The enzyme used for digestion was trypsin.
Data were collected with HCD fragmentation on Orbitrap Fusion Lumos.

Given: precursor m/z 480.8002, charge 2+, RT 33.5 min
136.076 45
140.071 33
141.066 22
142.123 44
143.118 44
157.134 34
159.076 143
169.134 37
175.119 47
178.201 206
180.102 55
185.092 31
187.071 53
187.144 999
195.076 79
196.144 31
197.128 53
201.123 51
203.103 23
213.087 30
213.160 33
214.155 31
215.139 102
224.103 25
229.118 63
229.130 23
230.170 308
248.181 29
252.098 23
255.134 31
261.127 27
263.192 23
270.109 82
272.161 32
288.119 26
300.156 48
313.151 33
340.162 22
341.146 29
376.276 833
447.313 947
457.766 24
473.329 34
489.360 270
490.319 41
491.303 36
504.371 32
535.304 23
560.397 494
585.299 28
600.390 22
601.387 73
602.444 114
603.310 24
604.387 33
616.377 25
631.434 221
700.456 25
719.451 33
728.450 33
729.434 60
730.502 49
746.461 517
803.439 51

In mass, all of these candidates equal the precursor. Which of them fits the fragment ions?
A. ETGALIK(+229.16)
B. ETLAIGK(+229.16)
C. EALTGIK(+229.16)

A fits best.

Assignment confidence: 0.98
Ions assigned:
* 376.276 = y1
* 230.170 = tag ion
* 489.360 = y2
* 602.444 = y3
* 270.109 = b3-H2O
* 730.502 = y5
* 213.087 = b2-H2O
* 341.146 = b4-H2O
* 288.119 = b3
* 203.103 = a2